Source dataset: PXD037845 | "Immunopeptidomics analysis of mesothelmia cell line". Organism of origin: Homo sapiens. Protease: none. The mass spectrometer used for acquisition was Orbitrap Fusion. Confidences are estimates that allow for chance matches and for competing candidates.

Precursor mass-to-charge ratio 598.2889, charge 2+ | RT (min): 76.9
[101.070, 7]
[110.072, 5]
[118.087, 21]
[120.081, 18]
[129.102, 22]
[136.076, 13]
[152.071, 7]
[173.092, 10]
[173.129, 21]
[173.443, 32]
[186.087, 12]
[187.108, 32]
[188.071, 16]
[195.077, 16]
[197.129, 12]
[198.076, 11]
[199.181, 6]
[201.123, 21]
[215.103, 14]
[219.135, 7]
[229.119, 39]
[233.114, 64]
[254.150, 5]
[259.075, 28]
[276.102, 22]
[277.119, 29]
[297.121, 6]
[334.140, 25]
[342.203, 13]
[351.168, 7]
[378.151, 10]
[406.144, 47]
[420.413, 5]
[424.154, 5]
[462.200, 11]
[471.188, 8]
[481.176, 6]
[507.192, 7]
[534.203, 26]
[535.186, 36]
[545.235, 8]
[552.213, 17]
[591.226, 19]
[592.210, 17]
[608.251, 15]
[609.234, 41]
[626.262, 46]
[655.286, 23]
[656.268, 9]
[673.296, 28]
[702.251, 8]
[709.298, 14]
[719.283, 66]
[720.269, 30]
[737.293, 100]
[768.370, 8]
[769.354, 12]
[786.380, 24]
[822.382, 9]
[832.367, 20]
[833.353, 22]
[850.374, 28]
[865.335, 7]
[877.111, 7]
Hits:
1. QM[Oxidation]FEGQILDV (confident)
Modifications: oxidation on M2; Elemental formula: C52H82N12O18S; Calculated monoisotopic mass: 1194.5591 Da; Error: +3.5 ppm; Share of listed intensity explained: 69%; Bond coverage: 7 of 9; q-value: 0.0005; Protein: Beta/gamma crystallin domain-containing protein 2 (CRYBG2, Q8N1P7); Precursor neutral mass: 1194.563 Da; Order not shown by the fragments: Q1-M2, F3-E4
Peak assignments: a1+ (101.07), y1+ (118.09), F immonium (120.08), int. GQ (186.09), int. LD-CO (201.12), y2-H2O+ (215.10), int. LD (229.12), y2+ (233.11), b2-NH3+ (259.08), b2+ (276.10), int. FE (277.12), int. FEG (334.14), int. ILD (342.20), b3-NH3+ (406.14), int. M[Oxidation]FE (424.15), int. FEGQ (462.20), int. M[Oxidation]FEG (481.18), b4-H2O+ (534.20), b4-NH3+ (535.19), b5-CH4SO+ (545.24), b4+ (552.21), b5-H2O+ (591.23), b5-NH3+ (592.21), b5+ (609.23), b6-CH4SO+ (673.30), a6+ (709.30), b6-H2O+ (719.28), b6-NH3+ (720.27), b6+ (737.29), b7-CH4SO+ (786.38), a7+ (822.38), b7-H2O+ (832.37), b7-NH3+ (833.35), b7+ (850.37)